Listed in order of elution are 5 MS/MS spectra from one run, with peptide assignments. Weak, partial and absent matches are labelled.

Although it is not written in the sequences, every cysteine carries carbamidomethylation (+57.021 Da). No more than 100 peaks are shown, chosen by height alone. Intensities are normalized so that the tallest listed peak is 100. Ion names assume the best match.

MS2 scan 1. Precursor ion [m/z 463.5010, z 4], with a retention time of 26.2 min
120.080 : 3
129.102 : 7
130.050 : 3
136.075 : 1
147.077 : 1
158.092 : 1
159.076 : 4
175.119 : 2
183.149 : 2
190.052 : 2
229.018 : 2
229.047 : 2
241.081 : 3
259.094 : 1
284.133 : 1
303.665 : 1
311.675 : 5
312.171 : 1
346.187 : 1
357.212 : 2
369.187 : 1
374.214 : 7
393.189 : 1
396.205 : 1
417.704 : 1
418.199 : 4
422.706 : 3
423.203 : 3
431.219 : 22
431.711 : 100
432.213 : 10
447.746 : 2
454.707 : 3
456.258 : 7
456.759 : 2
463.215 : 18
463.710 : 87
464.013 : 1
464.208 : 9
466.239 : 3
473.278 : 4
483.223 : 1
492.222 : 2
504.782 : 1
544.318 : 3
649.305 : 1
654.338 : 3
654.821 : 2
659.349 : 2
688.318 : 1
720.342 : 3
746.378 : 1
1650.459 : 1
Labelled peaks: 374.21 y3 | 473.28 y4 | 544.32 y5 | 659.35 y6 | 746.38 y7 | 456.26 b8++ | 504.78 b9++ | 654.34 b12++ | 447.75 b8-NH3++ | 456.76 b8++ M+1
Possible identities:
  KSSPQIRNPPSDAVQRA [highly likely, 90%]
Share of listed intensity explained: 9%
Protein's organism: Homo sapiens
Observed mass: 1849.975 Da

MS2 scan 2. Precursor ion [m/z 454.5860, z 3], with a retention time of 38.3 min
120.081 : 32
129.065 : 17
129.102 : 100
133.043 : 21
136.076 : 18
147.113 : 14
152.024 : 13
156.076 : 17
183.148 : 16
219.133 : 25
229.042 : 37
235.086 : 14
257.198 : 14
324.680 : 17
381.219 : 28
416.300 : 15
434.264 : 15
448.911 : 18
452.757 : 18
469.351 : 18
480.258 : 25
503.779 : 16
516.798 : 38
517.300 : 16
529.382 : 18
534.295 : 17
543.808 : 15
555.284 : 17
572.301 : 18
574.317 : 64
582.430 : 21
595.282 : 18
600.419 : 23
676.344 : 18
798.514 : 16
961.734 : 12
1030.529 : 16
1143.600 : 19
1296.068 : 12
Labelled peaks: 219.13 y2 | 257.20 b2 | 129.10 b2++ | 469.35 b4 | 582.43 b5 | 798.51 b7 | 1143.60 b10 | 572.30 b10++ | 448.91 precursor-NH3+++ | 133.04 imm. C(cam)
Possible identities:
  KKIVITDCGQLS [highly likely, 90%]
Share of listed intensity explained: 31%
Protein's organism: Homo sapiens
Observed mass: 1360.736 Da

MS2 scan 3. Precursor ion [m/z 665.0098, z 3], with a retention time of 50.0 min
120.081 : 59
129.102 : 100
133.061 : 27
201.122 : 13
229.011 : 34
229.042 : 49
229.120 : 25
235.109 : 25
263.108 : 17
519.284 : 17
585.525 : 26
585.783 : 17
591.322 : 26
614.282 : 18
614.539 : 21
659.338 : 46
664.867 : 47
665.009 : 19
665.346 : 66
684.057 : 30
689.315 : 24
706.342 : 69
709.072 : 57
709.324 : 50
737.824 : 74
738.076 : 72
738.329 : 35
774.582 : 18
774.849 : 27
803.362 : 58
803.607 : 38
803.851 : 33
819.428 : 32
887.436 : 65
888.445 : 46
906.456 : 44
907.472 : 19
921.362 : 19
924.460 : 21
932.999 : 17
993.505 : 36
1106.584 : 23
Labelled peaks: 133.06 y1 | 591.32 y5 | 706.34 y6 | 819.43 y7 | 906.46 y8 | 993.51 y9 | 1106.58 y10 | 659.34 b6 | 887.44 b8 | 689.32 y6-NH3 | 924.46 y17-NH3++ | 665.01 precursor+++ | 888.45 b8 M+1
Possible identities:
  KNESTVLDLSSIDSSRKN [highly likely, 90%]
Share of listed intensity explained: 31%
Protein's organism: Homo sapiens
Observed mass: 1992.008 Da

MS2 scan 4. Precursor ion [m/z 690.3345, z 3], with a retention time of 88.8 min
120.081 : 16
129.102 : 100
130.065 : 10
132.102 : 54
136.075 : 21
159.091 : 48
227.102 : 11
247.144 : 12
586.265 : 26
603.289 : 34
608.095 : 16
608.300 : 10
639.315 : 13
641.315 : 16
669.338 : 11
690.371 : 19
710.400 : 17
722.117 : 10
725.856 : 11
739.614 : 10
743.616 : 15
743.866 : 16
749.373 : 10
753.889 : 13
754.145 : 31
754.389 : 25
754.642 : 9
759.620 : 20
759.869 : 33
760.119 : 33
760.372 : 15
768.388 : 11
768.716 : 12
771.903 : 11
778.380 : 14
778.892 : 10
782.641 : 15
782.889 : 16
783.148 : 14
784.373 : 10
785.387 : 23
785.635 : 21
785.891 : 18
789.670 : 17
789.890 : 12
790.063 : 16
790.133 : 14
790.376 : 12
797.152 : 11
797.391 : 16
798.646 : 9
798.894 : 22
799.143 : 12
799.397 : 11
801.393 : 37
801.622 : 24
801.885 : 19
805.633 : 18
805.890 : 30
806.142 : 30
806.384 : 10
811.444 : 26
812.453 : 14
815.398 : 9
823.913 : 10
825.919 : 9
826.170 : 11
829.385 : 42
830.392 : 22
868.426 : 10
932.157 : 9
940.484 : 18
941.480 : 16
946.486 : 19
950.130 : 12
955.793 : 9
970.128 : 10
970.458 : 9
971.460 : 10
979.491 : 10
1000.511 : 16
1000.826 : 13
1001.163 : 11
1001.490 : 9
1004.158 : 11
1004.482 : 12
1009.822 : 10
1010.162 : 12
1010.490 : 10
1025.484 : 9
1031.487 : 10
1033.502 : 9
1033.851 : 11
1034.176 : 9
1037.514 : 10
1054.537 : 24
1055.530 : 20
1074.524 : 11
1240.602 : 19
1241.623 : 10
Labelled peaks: 132.10 y1 | 710.40 y5 | 811.44 y6 | 940.48 y7 | 1054.54 y8 | 1240.60 y9 | 603.29 b5 | 829.39 b7 | 1037.51 y8-NH3 | 586.27 b5-NH3 | 801.39 a7 | 120.08 imm. F | 159.09 imm. W | 812.45 y6 M+1 | 830.39 b7 M+1 | 941.48 y7 M+1
Possible identities:
  KCSLNPEWNETFRFQL [highly likely, 90%]
Share of listed intensity explained: 25%
Protein's organism: Homo sapiens
Observed mass: 2067.982 Da

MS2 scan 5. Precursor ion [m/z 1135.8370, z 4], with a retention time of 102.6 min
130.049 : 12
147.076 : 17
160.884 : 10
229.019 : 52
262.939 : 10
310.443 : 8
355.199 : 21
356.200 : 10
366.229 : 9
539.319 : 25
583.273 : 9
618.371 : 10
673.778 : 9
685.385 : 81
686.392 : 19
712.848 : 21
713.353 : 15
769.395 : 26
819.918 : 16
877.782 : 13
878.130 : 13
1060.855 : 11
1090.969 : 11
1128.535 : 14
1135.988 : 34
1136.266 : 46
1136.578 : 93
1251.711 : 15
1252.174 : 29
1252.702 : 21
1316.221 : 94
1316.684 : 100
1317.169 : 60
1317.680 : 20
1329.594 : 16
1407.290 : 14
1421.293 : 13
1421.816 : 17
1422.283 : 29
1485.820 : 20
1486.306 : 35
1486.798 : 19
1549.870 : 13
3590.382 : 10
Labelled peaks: 147.08 y1 | 685.39 y6 | 1329.59 y12 | 712.85 b12++ | 769.40 b13++ | 819.92 b14++ | 1316.22 b23++ | 1421.29 b25++ | 1485.82 b26++ | 130.05 y1-NH3 | 355.20 internal PEK | 539.32 internal PEKLA | 356.20 internal PEK M+1 | 686.39 y6 M+1 | 713.35 b12++ M+1
Possible identities:
  KAFERCSEGVFLLTTTPRPVIVEPLEQLDDEDGLPEKLAQ [about even, 60%]
Observed mass: 4539.319 Da

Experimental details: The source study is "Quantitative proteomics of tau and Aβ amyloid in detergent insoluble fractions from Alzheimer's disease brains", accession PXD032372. Source organism: Homo sapiens. Experimental condition: material: frontal cortex; clinical group: Alzheimer's disease. The proteins underwent Lys-N digestion. The instrument was Orbitrap Eclipse, and the fragmentation method was HCD.